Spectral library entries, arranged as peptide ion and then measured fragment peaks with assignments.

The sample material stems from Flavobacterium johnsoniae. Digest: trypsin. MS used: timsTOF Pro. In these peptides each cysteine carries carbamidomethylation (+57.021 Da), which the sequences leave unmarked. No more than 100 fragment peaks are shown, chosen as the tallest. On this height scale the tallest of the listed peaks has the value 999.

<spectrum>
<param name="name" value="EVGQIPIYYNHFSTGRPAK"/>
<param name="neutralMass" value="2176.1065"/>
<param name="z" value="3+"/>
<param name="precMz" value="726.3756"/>
<mz>252.104 254.149 285.151 295.140 303.167 315.120 368.189 372.223 393.174 396.182 397.200 398.192 414.197 416.245 464.247 465.244 481.279 491.276 500.287 500.770 509.267 527.282 527.303 529.276 542.273 545.948 551.620 555.774 587.363 588.980 589.238 596.622 612.283 629.359 631.813 639.322 657.657 677.343 677.697 683.361 698.357 706.368 706.688 709.422 712.691 713.367 713.707 716.373 716.398 718.727 720.860 721.162 722.298 722.728 728.029 728.674 736.354 737.416 752.873 753.881 761.872 762.372 778.907 782.894 808.907 809.416 817.406 817.915 827.307 845.922 869.452 900.495 911.978 938.476 947.484 948.011 963.539 964.453 975.004 975.506 980.479 999.495 1000.534 1114.586 1149.549 1150.516 1650.841 1763.929 2160.102 2178.098</mz>
<int>15 16 45 12 20 12 19 10 10 91 14 11 56 14 34 13 39 12 21 13 88 82 13 12 11 13 19 12 15 21 12 12 12 13 13 21 11 12 19 16 15 17 19 16 18 16 56 13 25 13 11 21 13 13 14 17 14 15 11 13 18 21 12 11 10 13 24 78 11 11 11 13 15 27 12 12 16 11 80 176 28 10 25 22 18 27 999 210 68 78</int>
<assignment>"" "" "" "" "" "" "" "" "internal FSTG" "b4-H2O" "" "" "b4" "" "" "" "" "" "" "y9^2" "b5-H2O" "b5" "" "" "" "" "" "" "" "" "" "" "" "" "" "y11^2" "" "" "" "y18^3" "" "" "" "a7" "" "" "" "" "y7" "" "y12^2" "" "" "" "" "" "" "b7" "" "" "" "" "" "" "" "" "y14-NH3^2" "" "" "" "" "b8" "" "" "" "" "" "" "y17^2" "y17^2+i" "b17^2" "" "y9" "y10" "" "" "y14" "y15" "" ""</assignment>
</spectrum>
Reliability: secure, 99%

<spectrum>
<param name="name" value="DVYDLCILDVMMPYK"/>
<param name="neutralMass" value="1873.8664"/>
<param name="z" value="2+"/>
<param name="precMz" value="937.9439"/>
<mz>215.101 252.106 279.094 378.162 388.151 407.229 413.278 443.208 472.300 473.243 476.186 477.182 493.194 494.188 502.231 520.245 536.257 537.210 538.271 539.139 560.259 564.781 573.322 574.293 578.283 589.272 601.299 605.278 606.274 607.289 613.279 615.379 622.221 623.300 654.211 666.299 669.240 669.306 671.315 675.296 687.378 703.316 706.326 716.333 720.358 721.306 724.410 730.338 732.359 738.289 738.320 743.375 766.307 768.381 769.379 784.756 788.376 801.412 809.407 815.423 816.323 827.473 829.406 830.892 851.402 852.391 861.365 879.374 880.397 882.397 883.402 886.394 893.381 894.399 934.413 964.478 976.475 992.471 996.491 1006.566 1007.465 1056.567 1078.498 1107.511 1109.579 1110.566 1206.575 1207.571 1269.604 1270.590 1309.641 1320.592 1338.603 1382.706 1385.687 1450.610 1469.021 1497.708 1498.138 1560.737</mz>
<int>137 68 103 165 73 614 64 64 98 97 76 52 266 181 79 122 116 88 494 101 100 64 59 64 326 67 94 56 132 198 68 61 110 55 178 132 70 511 95 104 49 45 68 134 61 68 74 56 51 49 74 88 401 71 132 76 168 45 52 61 109 184 162 219 51 71 79 89 162 97 141 68 64 65 71 80 46 413 999 74 54 113 83 46 94 125 62 114 123 186 68 59 92 68 64 58 56 98 49 65</int>
<assignment>"b2" "" "" "b3" "" "y3" "" "" "" "" "" "internal DVMM" "b4" "" "internal DLCI" "" "" "" "y4" "" "" "" "" "" "a5" "" "" "" "b5" "" "" "" "" "" "" "" "" "y5" "" "" "" "" "" "" "" "" "" "" "" "" "" "" "b6" "y6" "" "" "" "" "" "" "" "" "" "y13^2" "" "" "b7-H2O" "b7" "" "" "y7" "" "" "" "" "a8" "" "b8" "y8" "" "" "" "" "b9" "y9" "" "b10" "" "y10" "" "" "" "" "y11" "" "" "" "y12" "" ""</assignment>
</spectrum>
Reliability: secure, 99%

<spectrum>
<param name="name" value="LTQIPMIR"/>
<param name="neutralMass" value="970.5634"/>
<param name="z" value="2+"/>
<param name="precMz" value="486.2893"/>
<mz>214.154 238.118 240.099 246.096 258.654 264.134 290.145 316.189 325.183 343.195 370.215 378.210 397.225 402.212 404.254 412.216 419.242 427.233 428.287 450.243 451.262 453.286 456.277 475.247 477.282 483.275 498.277 499.268 510.237 516.294 516.523 517.336 539.816 571.314 586.784 598.766 601.758 618.381 622.359 629.381 634.331 666.363 702.325 723.405 739.417 740.408 757.442 757.516 758.423 759.845 765.408 798.452 802.443 804.454 842.481 853.414 854.496 858.478 858.511 859.484 868.463 885.391</mz>
<int>20 29 32 20 52 16 15 12 113 131 25 20 10 15 22 28 20 13 17 16 14 13 18 19 13 22 42 112 11 999 10 11 19 25 17 14 31 28 11 244 20 15 16 13 18 47 361 13 21 10 14 14 13 15 17 11 10 31 22 43 13 16</int>
<assignment>"" "" "" "" "y4^2" "" "" "" "b3-H2O" "b3" "" "" "" "y3-NH3" "" "" "y3" "" "a4" "" "" "" "b4" "" "prec-H2O^2" "" "" "y4-NH3" "" "y4" "" "" "" "" "" "" "" "" "" "y5" "" "b6-H2O" "" "" "" "y6-NH3" "y6" "" "" "" "" "" "" "" "" "" "" "y7" "" "" "" ""</assignment>
</spectrum>
Reliability: secure, 99%